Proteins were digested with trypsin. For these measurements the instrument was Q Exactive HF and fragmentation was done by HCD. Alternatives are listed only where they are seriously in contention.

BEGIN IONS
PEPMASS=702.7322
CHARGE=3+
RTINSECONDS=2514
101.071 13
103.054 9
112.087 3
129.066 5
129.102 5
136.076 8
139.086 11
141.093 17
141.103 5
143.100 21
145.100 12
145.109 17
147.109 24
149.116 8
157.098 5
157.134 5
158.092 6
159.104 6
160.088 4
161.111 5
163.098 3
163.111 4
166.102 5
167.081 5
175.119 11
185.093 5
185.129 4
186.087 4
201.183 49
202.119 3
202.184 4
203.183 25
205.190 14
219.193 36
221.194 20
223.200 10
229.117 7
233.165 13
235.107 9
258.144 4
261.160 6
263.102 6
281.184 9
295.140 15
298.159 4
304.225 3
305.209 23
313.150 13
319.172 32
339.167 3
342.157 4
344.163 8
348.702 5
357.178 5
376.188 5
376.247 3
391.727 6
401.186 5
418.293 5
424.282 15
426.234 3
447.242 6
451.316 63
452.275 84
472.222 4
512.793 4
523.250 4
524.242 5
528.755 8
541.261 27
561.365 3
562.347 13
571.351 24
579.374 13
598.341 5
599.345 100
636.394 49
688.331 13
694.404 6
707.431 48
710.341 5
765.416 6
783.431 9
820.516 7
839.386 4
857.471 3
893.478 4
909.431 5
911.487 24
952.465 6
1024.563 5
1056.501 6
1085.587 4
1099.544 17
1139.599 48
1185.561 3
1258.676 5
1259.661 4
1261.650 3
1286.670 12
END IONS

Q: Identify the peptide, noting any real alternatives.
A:
#1 [iTRAQ8plex]-FFPSQLDFIAGQK[iTRAQ8plex] - 99%

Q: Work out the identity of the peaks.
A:
ion	m/z
b2	599.35
b1	452.28
y1	451.32
y3	636.39
y4	707.43
b7	1139.60
int PSQLD	541.26
a2	571.35
b5	911.49
tag ion	305.21
int PSQ-H2O	295.14
a1	424.28
int FI-CO	233.17
imm. Q	101.07
int PSQLDF	688.33
y2-NH3	562.35
y2	579.37
int PSQ	313.15
b8	1286.67
int DF-CO	235.11
b4	783.43
y5	820.52
int LD	229.12
int FI	261.16
int DF	263.10
b4-H2O	765.42
int GQ-CO	158.09
a8	1258.68
int AG	129.07
int PS-CO	157.10
int PS	185.09
int PS-H2O	167.08
b6	1024.56
int IA-CO	157.13
int GQ	186.09
b5-H2O	893.48
int IA	185.13
y2-H2O	561.37
int PSQL	426.23

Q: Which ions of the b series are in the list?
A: b1, b2, b4, b5, b6, b7 and b8.

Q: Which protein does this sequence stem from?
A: Blue-copper-protein-like protein (MAE_17220, B0JW64), residues 55 to 67.